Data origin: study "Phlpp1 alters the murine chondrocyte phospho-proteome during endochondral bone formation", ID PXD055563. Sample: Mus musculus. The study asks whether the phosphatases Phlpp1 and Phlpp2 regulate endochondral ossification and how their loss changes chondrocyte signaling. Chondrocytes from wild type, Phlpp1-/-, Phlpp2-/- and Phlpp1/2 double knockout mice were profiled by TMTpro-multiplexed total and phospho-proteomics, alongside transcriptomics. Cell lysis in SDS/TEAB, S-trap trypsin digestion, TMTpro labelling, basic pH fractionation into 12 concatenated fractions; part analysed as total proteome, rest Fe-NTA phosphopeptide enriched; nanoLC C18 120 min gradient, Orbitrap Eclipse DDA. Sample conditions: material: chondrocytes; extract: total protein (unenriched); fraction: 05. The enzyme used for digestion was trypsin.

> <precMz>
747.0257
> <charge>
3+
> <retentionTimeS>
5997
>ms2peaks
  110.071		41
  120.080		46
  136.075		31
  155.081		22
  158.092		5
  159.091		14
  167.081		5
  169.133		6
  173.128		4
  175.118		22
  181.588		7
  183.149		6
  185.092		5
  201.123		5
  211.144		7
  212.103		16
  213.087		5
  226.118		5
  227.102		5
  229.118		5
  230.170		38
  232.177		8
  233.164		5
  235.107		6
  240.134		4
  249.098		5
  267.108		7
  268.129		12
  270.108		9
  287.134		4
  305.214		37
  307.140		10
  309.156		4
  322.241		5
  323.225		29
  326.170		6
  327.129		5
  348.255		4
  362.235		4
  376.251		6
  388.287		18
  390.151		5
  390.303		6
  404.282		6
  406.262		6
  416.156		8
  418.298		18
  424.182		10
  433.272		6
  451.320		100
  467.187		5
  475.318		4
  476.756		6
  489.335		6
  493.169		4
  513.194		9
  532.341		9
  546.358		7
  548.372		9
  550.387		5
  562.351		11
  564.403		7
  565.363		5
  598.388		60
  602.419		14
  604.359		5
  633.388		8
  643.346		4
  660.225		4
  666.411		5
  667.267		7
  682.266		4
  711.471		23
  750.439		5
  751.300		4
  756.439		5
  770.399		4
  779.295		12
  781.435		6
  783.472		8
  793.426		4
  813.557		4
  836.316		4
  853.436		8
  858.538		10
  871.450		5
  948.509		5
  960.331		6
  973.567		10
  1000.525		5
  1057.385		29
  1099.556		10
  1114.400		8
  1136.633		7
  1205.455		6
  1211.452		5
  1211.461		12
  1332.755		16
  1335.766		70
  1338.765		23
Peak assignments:
451.320 → y1 +K[TMTpro]
598.388 → y2 +F
711.471 → y3 +L
858.538 → y4 +F
973.567 → y5 +D
1136.633 → y6 +Y
268.129 → b3 +[Acetyl]-AGP
307.140 → b4-18
682.266 → b13-18^2
240.134 → a3
212.103 → internal-GPG
270.108 → internal-PGD
309.156 → internal-GPGP
327.129 → internal-GPGD
416.156 → internal-HYD
424.182 → internal-PGPGD
513.194 → internal-PGDQD
110.071 → immonium H
120.080 → immonium F
136.075 → immonium Y
305.214 → tag ion
Assignment: [Acetyl]-AGPGPGDQDEHYDFLFK[TMTpro]
Probability correct: 90%
Other possibilities: -
Error: -0.1 ppm
Bonds covered: 7 of 16
Taxon: Mus musculus
Neutral mass: 2238.055 Da